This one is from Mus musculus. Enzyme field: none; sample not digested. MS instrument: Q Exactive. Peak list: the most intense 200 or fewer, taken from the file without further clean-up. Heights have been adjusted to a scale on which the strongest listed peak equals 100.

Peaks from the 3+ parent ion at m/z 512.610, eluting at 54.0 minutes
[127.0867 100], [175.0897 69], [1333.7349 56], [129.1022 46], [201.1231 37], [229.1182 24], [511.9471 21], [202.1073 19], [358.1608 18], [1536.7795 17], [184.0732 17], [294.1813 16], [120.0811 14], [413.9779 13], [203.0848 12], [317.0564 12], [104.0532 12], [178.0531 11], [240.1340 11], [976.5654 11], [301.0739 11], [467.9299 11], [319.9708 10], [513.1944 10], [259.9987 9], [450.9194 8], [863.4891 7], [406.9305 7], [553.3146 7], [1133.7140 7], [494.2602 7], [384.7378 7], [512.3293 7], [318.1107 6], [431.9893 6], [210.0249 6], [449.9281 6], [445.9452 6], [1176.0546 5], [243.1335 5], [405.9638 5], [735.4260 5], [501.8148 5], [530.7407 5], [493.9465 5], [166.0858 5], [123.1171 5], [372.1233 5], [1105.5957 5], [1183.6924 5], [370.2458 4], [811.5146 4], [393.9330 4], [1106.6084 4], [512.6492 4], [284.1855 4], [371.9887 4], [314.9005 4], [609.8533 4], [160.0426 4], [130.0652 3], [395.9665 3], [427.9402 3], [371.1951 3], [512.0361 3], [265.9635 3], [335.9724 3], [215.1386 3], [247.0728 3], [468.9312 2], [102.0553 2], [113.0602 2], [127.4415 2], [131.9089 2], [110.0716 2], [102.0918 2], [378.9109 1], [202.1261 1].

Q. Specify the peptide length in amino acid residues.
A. It contains 13 residues.

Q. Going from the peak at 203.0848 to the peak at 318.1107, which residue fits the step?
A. Here the gap is 115.0259, a match for aspartate (D) with its residue mass of 115.0269.

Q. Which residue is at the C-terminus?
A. F, that is, phenylalanine.

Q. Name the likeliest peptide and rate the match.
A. AMDLELQKIAEKF [0.99]

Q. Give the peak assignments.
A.
- 102.0553: Imm-E
- 104.0532: Imm-M
- 120.0811: Imm-F
- 166.0858: y1
- 175.0897: a2
- 203.0848: b2
- 294.1813: y2
- 318.1107: b3
- 358.1608: internal-DLE
- 370.2458: internal-LQK
- 494.2602: y4
- 553.3146: y9++
- 609.8533: y10++
- 735.4260: y6
- 863.4891: y7
- 976.5654: y8
- 1333.7349: y11

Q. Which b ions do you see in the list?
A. b2 and b3.